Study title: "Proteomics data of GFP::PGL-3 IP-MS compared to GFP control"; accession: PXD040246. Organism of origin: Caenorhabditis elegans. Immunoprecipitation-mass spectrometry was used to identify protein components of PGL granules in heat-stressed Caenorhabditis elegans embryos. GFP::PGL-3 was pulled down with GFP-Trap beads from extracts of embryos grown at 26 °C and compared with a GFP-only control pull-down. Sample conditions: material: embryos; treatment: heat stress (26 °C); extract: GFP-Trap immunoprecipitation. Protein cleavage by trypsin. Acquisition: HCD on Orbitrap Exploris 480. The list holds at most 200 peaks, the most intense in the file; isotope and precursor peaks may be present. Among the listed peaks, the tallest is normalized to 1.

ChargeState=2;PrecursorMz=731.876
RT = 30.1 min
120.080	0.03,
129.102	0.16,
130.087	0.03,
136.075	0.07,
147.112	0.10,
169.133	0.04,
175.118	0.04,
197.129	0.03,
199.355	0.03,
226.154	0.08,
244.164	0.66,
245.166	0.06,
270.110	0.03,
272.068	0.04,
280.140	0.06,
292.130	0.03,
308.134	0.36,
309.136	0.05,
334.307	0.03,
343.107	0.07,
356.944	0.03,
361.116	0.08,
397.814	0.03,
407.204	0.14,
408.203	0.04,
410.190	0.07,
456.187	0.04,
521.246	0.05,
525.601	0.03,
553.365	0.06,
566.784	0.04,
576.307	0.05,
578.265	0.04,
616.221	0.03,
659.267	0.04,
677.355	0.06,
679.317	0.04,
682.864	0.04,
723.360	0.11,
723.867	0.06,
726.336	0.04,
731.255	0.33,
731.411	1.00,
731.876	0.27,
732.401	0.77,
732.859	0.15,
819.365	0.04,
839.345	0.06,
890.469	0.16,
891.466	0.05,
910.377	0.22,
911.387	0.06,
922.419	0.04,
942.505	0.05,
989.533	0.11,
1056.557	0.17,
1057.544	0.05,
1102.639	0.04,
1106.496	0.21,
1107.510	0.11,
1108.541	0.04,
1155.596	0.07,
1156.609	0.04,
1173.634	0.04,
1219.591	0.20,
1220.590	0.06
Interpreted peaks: y1-H2O 129.102; y1-NH3 130.087; y1 147.112; int. PV-CO 169.133; int. PV 197.129; y2-H2O 226.154; y2 244.164; y2 13C 245.166; a3 280.140; b3 308.134; b3 13C 309.136; b4 407.204; b4 13C 408.203; b5 521.246; y5 553.365; b6 578.265; b7 679.317; precursor-NH3(2+) 723.360; precursor-NH3(2+) 13C 723.867; precursor(2+) 731.876; b8 839.345; b9 910.377; b9 13C 911.387; y9 942.505; y10 1056.557; b11 1106.496; y11 1155.596; y11 13C 1156.609; b12 1219.591; b12 13C 1220.590
Candidates, best first: {"[Acetyl]-AGHVNGTC[Carbamidomethyl]APVIPK": 0.99}
PTMs: acetylation on the N-terminus and carbamidomethylation on C8
Monoisotopic mass: 1461.7398 Da
Protein's organism: Caenorhabditis elegans
Precursor neutral mass: 1461.737 Da
Order not fixed by the main ion series: A1-H3, P10-V11